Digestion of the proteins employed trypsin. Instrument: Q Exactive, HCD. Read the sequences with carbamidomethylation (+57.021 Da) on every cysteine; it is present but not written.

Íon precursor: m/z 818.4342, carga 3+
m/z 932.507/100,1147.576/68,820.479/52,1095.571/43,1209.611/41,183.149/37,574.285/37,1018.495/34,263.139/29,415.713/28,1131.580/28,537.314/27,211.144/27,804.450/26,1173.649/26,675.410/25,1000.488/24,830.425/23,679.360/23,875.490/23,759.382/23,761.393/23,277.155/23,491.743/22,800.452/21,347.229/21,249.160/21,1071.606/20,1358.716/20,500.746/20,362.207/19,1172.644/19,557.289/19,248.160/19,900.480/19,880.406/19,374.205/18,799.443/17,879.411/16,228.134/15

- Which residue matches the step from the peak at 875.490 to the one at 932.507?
  The distance between the peaks is 57.017, which fits the residue mass of glycine (G), 57.021.

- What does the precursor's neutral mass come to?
  Mass (neutral) 2452.281 Da, computed as (m/z − 1.00728) × 3.

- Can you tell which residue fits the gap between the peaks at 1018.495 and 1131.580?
  The gap is 113.085, which matches leucine or isoleucine (L/I), residue mass 113.084.

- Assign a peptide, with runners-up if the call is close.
  * KNQM[Oxidation]QIASTLLNYGAETNIVTK	0.99

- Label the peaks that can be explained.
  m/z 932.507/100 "y9",1147.576/68 "n/a",820.479/52 "n/a",1095.571/43 "y10",1209.611/41 "y11",183.149/37 "n/a",574.285/37 "n/a",1018.495/34 "b9",263.139/29 "n/a",415.713/28 "b7^2+",1131.580/28 "b10",537.314/27 "n/a",211.144/27 "n/a",804.450/26 "y7",1173.649/26 "n/a",675.410/25 "y6",1000.488/24 "b9-H2O",830.425/23 "b7",679.360/23 "n/a",875.490/23 "y8",759.382/23 "b6",761.393/23 "b13^2+",277.155/23 "n/a",491.743/22 "n/a",800.452/21 "n/a",347.229/21 "y3",249.160/21 "n/a",1071.606/20 "n/a",1358.716/20 "b12",500.746/20 "b9-H2O^2+",362.207/19 "n/a",1172.644/19 "n/a",557.289/19 "b10-H2O^2+",248.160/19 "y2",900.480/19 "n/a",880.406/19 "n/a",374.205/18 "n/a",799.443/17 "n/a",879.411/16 "n/a",228.134/15 "LN internal"

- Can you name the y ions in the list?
  y2, y3, y6, y7, y8, y9, y10 and y11.

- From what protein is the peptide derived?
  Ankyrin-2 (ANK2, Q01484, Homo sapiens), residues 639 to 660.

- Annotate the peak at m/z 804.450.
  The ion observed at m/z 804.450 is y7. It represents the last 7 residues (ETNIVTK), charge 1+.